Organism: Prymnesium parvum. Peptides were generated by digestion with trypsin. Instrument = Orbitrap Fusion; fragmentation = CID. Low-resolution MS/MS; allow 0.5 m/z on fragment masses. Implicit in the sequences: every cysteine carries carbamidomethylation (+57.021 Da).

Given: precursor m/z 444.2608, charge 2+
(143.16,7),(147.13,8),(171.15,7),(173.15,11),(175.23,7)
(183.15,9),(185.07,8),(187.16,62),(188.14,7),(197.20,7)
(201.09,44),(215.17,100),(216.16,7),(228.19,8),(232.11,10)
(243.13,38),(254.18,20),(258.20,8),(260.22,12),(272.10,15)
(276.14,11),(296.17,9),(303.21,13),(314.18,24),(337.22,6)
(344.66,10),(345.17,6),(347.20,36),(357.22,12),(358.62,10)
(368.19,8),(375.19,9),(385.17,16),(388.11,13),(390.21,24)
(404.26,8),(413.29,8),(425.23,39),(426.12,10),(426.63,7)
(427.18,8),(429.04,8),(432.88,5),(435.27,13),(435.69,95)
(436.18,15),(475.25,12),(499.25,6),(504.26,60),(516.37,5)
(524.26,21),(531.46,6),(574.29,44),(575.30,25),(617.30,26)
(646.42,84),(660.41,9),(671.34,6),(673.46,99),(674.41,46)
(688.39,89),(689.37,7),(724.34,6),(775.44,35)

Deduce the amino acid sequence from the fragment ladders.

Given a precursor m/z of 444.2608 and a charge of 2+, the neutral mass equals 886.507 Da.

y series, reading in from the C-terminus, initial value water plus a proton (19.018):
y1 147.13: +128.11 = K/Q
y2 276.14: +129.01 = E
y3 404.26: +128.12 = K/Q
y4 475.25: +70.99 = A
y5 574.29: +99.04 = V
y6 673.46: +99.17 = V
The whole peptide (MH+) lies 214.05 above the last y ion, matching a gap that fits D + V, or L/I + T (order open)

b ions read from the N-terminal end; the starting point is a proton (1.007):
b2 215.17: +214.16 = a gap that fits D + V, or L/I + T (order open)
b3 314.18: +99.01 = V
b4 413.29: +99.11 = V

That gives <214.16>VVA(K/Q)E(K/Q); these steps do not settle the rest.

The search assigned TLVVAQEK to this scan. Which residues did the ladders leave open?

TL weighs 214.132, for the gap of 214.16.
Total: 886.512 Da calculated, 886.507 Da from the precursor.

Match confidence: very strong
Annotation: 147.13 = y1 | 187.16 = a2 | 197.20 = b2-H2O | 215.17 = b2 | 258.20 = y2-H2O | 276.14 = y2 | 296.17 = b3-H2O | 314.18 = b3 | 337.22 = y6 2+ | 404.26 = y3 | 413.29 = b4 | 435.69 = precursor-H2O 2+ | 475.25 = y4 | 574.29 = y5 | 673.46 = y6 | 674.41 = y6 13C | 724.34 = b7-NH3